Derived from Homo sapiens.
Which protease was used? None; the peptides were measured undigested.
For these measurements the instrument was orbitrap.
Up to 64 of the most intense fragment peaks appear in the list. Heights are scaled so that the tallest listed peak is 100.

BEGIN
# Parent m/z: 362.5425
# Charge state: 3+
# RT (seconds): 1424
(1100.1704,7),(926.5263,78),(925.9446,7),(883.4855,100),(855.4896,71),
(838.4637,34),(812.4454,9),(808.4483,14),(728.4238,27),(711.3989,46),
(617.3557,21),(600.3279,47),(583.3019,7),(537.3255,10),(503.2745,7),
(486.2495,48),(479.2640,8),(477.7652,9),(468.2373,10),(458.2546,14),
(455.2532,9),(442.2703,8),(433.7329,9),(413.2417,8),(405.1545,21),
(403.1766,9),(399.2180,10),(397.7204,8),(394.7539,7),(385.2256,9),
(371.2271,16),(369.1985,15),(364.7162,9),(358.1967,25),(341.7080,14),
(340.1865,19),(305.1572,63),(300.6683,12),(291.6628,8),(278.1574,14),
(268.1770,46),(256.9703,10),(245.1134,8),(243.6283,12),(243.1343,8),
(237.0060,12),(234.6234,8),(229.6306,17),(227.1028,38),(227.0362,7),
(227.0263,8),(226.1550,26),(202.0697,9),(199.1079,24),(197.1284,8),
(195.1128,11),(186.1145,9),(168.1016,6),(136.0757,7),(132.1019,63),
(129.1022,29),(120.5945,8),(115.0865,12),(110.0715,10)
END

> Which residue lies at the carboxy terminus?
L/I (leucine or isoleucine).

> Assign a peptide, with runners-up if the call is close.
KRMSPKPEL
ID confidence: 99%

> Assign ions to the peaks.
132.10 (y1+), 358.20 (y3+), 479.26 (y8++), 503.27 (b4+), 600.33 (b5+), 300.67 (b5++), 728.42 (b6+), 364.72 (b6++), 413.24 (b7++), 477.77 (b8++), 243.13 (y2-H2O+), 340.19 (y3-H2O+), 268.18 (b2-NH3+), 399.22 (b3-NH3+), 486.25 (b4-NH3+), 243.63 (b4-NH3++), 583.30 (b5-NH3+), 291.66 (b5-H2O++), 711.40 (b6-NH3+), 808.45 (b7-NH3+)

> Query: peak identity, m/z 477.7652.
That's b8++ at m/z 477.7652, in other words the first 8 residues (KRMSPKPE), charge 2+.